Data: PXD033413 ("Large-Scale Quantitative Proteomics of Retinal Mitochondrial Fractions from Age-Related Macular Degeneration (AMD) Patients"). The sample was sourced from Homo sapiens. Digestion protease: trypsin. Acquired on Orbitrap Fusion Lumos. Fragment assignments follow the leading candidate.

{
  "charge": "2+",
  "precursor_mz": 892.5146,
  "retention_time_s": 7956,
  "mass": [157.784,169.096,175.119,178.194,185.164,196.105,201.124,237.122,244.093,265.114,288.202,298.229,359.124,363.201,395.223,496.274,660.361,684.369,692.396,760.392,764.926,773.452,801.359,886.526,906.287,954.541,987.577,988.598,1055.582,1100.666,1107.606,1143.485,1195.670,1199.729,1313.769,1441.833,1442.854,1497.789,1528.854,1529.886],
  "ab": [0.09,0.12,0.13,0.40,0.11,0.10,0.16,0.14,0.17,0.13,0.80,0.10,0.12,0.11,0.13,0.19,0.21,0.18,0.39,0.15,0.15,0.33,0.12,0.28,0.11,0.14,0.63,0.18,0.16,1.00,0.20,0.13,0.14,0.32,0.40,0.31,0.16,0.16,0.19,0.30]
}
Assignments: 175.12: y1 +R | 288.20: y2 +I | 660.36: y5 +EKD | 773.45: y6 +I | 886.53: y7 +L | 987.58: y8 +T | 1100.67: y9 +L | 1199.73: y10 +V | 1313.77: y11 +N | 1441.83: y13 +GA | 1528.85: y14 +S | 764.93: y14++ | 684.37: b8 | 201.12: internal-LS
Putative IDs:
1. AALSGANVLTLIEKDIR (prob. 0.99)
PTMs: none
Calculated monoisotopic mass: 1783.0203 Da
Precursor error: -3.2 ppm
From protein: Prolow-density lipoprotein receptor-related protein 1 (LRP1, Q07954)
Protein positions: 2361-2377
Protein's organism: Homo sapiens
Order not shown by the fragments: A1-L3, G5-A6, E13-D15